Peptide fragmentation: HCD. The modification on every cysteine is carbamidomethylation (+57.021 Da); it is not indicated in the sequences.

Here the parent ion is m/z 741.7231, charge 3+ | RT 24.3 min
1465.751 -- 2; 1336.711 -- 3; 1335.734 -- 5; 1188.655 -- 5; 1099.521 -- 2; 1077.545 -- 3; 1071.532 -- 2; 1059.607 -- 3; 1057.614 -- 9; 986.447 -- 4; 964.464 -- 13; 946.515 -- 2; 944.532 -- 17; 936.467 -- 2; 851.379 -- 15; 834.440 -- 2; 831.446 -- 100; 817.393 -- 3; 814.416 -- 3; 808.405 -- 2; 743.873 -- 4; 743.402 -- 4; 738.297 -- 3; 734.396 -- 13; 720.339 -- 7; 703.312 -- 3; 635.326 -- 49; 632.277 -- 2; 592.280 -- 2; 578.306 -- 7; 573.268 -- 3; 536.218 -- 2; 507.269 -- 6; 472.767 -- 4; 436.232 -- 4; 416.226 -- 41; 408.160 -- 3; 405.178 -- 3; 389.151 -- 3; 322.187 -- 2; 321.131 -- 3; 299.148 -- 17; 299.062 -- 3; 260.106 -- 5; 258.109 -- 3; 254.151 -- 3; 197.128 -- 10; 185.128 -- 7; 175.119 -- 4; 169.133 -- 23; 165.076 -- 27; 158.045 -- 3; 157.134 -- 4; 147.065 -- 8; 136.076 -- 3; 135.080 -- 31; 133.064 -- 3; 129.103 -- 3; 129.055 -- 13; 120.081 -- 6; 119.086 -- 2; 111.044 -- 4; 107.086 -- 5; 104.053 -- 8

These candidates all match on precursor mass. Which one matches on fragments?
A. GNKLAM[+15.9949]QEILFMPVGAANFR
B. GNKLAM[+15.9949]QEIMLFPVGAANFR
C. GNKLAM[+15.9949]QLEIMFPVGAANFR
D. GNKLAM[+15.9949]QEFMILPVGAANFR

Choice D, GNKLAM[+15.9949]QEFMILPVGAANFR. Matches among the b and y ions: 10 for A, 10 for B, 9 for C and 14 for D.

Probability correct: 0.98
Peak identities: 104.053 = immonium M; 120.081 = immonium F; 157.134 = int. LA-CO; 169.133 = int. PV-CO; 175.119 = y1; 185.128 = int. LA; 197.128 = int. PV; 254.151 = int. PVG; 258.109 = int. QE; 322.187 = y2; 405.178 = int. QEF; 408.160 = int. EFM; 416.226 = y8++; 436.232 = y3; 472.767 = y9++; 507.269 = y4; 536.218 = int. QEFM; 578.306 = y5; 635.326 = y6; 734.396 = y7; 814.416 = y8-NH3; 831.446 = y8; 944.532 = y9; 1057.614 = y10; 1188.655 = y11; 1335.734 = y12